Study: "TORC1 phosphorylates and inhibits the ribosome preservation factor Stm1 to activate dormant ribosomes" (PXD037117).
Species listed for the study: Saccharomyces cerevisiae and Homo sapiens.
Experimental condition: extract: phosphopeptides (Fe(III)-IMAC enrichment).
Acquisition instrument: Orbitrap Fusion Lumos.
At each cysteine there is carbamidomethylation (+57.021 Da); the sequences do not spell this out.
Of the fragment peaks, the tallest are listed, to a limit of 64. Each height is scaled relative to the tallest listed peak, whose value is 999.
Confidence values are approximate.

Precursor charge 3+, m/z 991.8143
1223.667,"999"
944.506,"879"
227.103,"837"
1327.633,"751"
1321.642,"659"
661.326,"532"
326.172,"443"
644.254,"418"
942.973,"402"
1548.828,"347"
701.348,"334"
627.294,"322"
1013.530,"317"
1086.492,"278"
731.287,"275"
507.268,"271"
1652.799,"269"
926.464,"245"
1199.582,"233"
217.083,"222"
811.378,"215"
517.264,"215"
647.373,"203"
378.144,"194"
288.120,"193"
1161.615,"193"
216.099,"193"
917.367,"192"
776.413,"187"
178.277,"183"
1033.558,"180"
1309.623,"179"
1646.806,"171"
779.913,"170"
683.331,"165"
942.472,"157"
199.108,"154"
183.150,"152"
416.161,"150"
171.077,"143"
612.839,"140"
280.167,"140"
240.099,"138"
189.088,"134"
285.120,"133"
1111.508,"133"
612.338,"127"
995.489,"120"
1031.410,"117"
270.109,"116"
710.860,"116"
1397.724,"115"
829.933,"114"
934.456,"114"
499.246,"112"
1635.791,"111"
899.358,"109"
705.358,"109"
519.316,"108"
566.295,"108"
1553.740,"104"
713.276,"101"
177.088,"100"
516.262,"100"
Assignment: unassigned